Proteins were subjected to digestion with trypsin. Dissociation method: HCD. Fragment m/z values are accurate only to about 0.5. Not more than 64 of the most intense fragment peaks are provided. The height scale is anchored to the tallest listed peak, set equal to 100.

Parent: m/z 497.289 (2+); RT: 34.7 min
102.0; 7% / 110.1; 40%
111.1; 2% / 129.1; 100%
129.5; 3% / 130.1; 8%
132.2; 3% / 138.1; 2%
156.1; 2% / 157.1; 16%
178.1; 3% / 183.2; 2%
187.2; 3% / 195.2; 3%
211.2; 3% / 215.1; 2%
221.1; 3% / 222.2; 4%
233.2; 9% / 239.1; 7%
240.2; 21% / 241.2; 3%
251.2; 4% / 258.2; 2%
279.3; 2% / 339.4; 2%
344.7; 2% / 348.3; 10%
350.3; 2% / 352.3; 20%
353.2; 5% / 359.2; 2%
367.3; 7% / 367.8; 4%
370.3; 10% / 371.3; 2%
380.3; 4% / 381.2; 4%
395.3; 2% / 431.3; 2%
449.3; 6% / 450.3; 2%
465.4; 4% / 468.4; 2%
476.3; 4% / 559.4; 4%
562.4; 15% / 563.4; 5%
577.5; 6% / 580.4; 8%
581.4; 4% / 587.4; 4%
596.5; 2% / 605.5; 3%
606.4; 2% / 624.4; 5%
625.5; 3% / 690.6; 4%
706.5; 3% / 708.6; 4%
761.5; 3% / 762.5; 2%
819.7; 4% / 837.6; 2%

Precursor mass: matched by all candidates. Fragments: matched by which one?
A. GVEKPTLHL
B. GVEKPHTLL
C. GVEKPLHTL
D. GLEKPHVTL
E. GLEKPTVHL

GVEKPLHTL, option C.

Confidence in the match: 99%
Annotated peaks: 110.1 -> imm(H), 129.1 -> a2, 132.2 -> y1, 157.1 -> b2, 233.2 -> y2, 258.2 -> a3, 352.3 -> y3-H2O, 370.3 -> y3, 371.3 -> y3 isotope, 465.4 -> y4-H2O, 562.4 -> y5-H2O, 563.4 -> y5-H2O isotope, 580.4 -> y5, 581.4 -> y5 isotope, 624.4 -> b6, 625.5 -> b6 isotope, 690.6 -> y6-H2O, 708.6 -> y6, 761.5 -> b7, 837.6 -> y7